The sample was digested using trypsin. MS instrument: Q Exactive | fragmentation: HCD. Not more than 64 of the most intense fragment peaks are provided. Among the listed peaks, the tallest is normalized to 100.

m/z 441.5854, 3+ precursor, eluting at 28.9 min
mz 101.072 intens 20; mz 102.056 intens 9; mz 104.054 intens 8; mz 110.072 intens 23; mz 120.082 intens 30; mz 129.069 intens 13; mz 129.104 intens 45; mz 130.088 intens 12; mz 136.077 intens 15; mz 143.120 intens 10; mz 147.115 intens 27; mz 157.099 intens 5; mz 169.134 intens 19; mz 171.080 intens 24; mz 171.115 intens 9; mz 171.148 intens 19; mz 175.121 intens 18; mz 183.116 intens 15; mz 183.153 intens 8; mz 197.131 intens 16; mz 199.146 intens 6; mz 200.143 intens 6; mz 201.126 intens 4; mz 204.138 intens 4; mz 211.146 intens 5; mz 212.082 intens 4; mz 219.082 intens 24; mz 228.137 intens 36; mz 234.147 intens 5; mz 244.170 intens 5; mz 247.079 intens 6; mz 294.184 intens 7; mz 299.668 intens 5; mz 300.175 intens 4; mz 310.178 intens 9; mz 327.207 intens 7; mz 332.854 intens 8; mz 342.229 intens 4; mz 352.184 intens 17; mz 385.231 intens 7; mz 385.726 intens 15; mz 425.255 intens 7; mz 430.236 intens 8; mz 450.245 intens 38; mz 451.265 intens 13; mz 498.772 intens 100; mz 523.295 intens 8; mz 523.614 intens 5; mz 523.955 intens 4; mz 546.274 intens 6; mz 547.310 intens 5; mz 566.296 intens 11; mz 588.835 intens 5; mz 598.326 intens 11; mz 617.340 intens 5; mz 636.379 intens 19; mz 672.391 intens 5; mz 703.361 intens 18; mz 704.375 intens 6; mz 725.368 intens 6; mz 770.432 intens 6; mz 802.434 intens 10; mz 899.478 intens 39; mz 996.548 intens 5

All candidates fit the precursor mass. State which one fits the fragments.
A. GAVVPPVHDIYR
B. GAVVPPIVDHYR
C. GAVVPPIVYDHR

The answer is A. b and y ions matched in the spectrum: 10 for A, 7 for B and 7 for C.

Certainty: 99%
Explained peaks:
- 101.072: a2
- 110.072: imm H
- 129.069: b2
- 136.077: imm Y
- 143.120: int(AV-CO)
- 169.134: int(VP-CO)
- 171.115: int(AV)
- 175.121: y1
- 197.131: int(VP)
- 199.146: int(VV)
- 200.143: a3
- 228.137: b3
- 294.184: int(VPP)
- 327.207: b4
- 352.184: y5²⁺
- 450.245: y7²⁺
- 498.772: y8²⁺
- 546.274: int(PPVHD)
- 566.296: y4
- 588.835: y10-H2O²⁺
- 703.361: y5
- 725.368: int(PVHDIY)
- 802.434: y6
- 899.478: y7
- 996.548: y8